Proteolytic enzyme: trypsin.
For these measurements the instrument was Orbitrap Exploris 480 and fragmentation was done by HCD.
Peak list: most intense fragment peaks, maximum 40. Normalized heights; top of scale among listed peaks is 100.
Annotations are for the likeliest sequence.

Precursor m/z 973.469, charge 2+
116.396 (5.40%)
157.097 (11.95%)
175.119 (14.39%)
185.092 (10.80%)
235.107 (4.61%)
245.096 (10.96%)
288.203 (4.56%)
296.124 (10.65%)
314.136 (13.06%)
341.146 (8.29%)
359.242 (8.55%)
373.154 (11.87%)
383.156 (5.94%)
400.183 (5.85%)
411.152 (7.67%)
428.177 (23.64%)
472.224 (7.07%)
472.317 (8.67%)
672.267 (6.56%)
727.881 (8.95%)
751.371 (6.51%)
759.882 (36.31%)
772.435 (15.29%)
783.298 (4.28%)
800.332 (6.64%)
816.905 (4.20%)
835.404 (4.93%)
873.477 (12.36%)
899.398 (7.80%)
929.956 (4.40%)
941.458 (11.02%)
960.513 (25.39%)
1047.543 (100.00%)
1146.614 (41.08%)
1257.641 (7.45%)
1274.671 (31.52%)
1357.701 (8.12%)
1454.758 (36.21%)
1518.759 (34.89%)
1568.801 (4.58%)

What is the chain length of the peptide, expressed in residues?
A total of 18 residues.

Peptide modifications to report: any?
Yes. What should be reported: oxidation on M6.

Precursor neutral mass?
Applying (m/z − 1.00728) × 2 yields 1944.923 Da.

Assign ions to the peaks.
| m/z | ion |
|---|---|
| 175.119 | y1 +R |
| 288.203 | y2 +I |
| 359.242 | y3 +A |
| 772.435 | y7 |
| 873.477 | y8 +T |
| 960.513 | y9 +S |
| 1047.543 | y10 +S |
| 1146.614 | y11 +V |
| 1274.671 | y12 +Q |
| 1518.759 | y14 +PM(ox) |
| 759.882 | y14^2+ |
| 816.905 | y15^2+ +N |
| 929.956 | y17^2+ +PE |
| 185.092 | b2 +SP |
| 314.136 | b3 +E |
| 428.177 | b4 +N |
| 672.267 | b6 +PM(ox) |
| 800.332 | b7 +Q |
| 899.398 | b8 +V |
| 1257.641 | y12-NH3 |
| 1357.701 | y13-CH4SO |
| 1454.758 | y14-CH4SO |
| 727.881 | y14-CH4SO^2+ |
| 751.371 | y14-NH3^2+ |
| 1568.801 | y15-CH4SO |
| 296.124 | b3-H2O |
| 411.152 | b4-NH3 |
| 783.298 | b7-NH3 |
| 157.097 | a2 |
| 400.183 | a4 |
| 245.096 | internal PM(ox) |
| 341.146 | internal PEN |
| 373.154 | internal PM(ox)Q |
| 472.224 | internal PM(ox)QV |

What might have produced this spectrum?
{"SPENPM(ox)QVSSTGNELAIR": 0.99}